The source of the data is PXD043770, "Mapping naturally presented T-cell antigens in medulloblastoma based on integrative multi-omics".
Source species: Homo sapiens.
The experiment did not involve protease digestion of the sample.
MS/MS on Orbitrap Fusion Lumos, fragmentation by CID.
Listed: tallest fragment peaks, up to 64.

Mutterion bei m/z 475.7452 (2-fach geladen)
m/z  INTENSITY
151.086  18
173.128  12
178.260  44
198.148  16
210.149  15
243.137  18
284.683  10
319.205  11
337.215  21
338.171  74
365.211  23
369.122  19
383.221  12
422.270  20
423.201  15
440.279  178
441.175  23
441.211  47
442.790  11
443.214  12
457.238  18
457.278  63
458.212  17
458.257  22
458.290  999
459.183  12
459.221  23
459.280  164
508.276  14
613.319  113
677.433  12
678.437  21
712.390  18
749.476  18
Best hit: DEVVGIVGY - probable
Chemical formula: C43H67N9O15
Calculated monoisotopic mass: 949.4757 Da
Mass error: +0.2 ppm
Intensity explained: 11%
Bond coverage: 3 of 8
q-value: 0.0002
Neutral mass: 949.476 Da
Stretches of unproven order: D1-V4, G5-I6, G8-Y9
Peak assignments: 613.319 [b6+] | 338.171 [y3+] | 712.390 [b7+] | 508.276 [y5+] | 443.214 [b4+]